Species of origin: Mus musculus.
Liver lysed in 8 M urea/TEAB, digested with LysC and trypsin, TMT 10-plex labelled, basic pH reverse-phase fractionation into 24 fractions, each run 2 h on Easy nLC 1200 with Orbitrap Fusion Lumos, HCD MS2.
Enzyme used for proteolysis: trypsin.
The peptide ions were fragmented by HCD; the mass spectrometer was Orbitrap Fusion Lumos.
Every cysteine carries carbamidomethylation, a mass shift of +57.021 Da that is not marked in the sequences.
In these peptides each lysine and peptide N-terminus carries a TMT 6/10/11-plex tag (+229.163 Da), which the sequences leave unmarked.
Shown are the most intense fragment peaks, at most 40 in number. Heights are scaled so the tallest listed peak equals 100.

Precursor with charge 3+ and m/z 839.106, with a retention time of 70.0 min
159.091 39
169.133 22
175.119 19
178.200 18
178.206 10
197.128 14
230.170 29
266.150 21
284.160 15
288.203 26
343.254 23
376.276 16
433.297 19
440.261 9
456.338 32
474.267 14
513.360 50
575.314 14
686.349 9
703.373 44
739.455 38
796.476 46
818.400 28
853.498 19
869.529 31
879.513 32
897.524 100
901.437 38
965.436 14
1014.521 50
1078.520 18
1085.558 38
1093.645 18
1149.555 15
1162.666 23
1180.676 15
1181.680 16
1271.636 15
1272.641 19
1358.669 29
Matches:
1. LLGPEGTPVSWALM(+15.99)DQTGEIR: 99%
Modifications: oxidation on M14
Molecular formula: C108[13C]4H180N27[15N]O35S
Matched intensity: 91%
Bonds covered: 17 of 20
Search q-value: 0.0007
Protein's organism: Mus musculus
Precursor neutral mass: 2514.296 Da
Specificity: one end was not made by the enzyme
Residues whose order the peaks leave open: P4-E5, P8-V9, G18-E19
Identified fragments: 897.524 (b7+) | 513.360 (b3+) | 1014.521 (y9-CH4SO+) | 796.476 (b6+) | 703.373 (y6+) | 159.091 (imm. W) | 739.455 (b5+) | 1085.558 (y10-CH4SO+) | 901.437 (y8-CH4SO+) | 879.513 (b7-H2O+) | 456.338 (b2+) | 869.529 (a7+) | 1358.669 (y12-CH4SO+) | 230.170 (whole tag) | 818.400 (y7+) | 288.203 (y2+) | 1162.666 (b10-H2O+) | 343.254 (b1+) | 169.133 (int. PV-CO) | 266.150 (int. PVS-H2O) | 175.119 (y1+) | 1272.641 (y11-CH4SO+ iso1) | 1093.645 (b9+) | 1078.520 (y9+) | 1181.680 (b10+ iso1) | 1180.676 (b10+) | 1149.555 (y10+) | 284.160 (int. PVS) | 1271.636 (y11-CH4SO+) | 197.128 (int. PV) | 474.267 (y4+) | 965.436 (y8+) | 575.314 (y5+) | 686.349 (y6-NH3+)